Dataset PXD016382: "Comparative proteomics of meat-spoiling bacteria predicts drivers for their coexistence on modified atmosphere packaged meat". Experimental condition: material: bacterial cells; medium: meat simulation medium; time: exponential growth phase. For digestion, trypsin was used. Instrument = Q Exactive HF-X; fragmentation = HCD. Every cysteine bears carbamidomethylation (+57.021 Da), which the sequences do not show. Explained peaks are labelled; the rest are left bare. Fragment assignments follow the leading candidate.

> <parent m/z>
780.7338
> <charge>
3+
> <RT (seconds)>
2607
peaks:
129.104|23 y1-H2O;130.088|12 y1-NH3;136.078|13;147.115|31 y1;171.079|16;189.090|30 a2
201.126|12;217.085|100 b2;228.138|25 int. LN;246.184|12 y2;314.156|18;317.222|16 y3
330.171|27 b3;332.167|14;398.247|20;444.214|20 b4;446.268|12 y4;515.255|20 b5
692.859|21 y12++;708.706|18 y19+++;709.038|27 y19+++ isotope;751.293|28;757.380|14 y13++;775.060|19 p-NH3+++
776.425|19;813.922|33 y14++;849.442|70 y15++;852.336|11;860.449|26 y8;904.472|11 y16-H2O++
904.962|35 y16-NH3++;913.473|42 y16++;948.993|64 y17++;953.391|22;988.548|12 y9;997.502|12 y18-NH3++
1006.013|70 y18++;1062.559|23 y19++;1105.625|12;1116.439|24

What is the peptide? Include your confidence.
TDLNAQALEHMQKGEVEEAVK
ID confidence: high